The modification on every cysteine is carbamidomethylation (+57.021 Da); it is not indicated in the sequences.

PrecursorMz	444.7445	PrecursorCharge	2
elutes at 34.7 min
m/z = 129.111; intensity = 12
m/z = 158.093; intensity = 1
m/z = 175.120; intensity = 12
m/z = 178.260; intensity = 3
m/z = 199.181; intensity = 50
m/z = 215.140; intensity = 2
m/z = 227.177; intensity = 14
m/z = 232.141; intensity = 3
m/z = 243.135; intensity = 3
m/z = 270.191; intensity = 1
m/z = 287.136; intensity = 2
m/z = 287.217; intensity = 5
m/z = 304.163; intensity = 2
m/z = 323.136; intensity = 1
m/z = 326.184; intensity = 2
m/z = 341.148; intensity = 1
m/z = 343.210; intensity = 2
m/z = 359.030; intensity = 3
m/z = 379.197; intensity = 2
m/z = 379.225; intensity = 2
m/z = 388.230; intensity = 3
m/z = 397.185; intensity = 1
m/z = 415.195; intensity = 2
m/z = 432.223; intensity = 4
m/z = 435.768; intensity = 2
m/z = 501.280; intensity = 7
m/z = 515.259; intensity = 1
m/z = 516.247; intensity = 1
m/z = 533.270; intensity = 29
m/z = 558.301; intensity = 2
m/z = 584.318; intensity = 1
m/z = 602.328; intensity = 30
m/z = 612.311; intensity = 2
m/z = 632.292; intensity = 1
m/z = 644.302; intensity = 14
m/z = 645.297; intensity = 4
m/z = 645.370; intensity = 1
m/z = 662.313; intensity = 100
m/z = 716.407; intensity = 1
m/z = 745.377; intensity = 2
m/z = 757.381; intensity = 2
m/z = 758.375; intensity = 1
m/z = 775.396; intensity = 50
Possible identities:
1) ILETQER - 0.99
Modified residues: none
Theoretical neutral mass: 887.4712 Da
Precursor mass error: +3.6 ppm
Source protein: UTP--glucose-1-phosphate uridylyltransferase (exoN, Q2K4B9)
Location: 220-226
Measured neutral mass: 887.474 Da
Residues the ladder does not order: none
Annotation: 662.31: y5, 775.40: y6, 199.18: a2, 533.27: y4, 644.30: y5-H2O, 227.18: b2, 175.12: y1, 432.22: y3, 243.14: internal LE, 215.14: internal LE-CO, 304.16: y2, 415.20: y3-NH3, 757.38: y6-H2O, 379.20: y6-H2O^2, 287.14: y2-NH3, 758.38: y6-NH3, 516.25: y4-NH3, 158.09: y1-NH3, 515.26: y4-H2O

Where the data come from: The biological material was derived from Rhizobium etli CFN 42. Sample conditions: strain: CFN42; material: bacteroids from root nodules; setting: symbiosis with Phaseolus vulgaris; time: 18 days post-inoculation. Cleavage enzyme: trypsin. Recorded with HCD fragmentation (instrument: LTQ).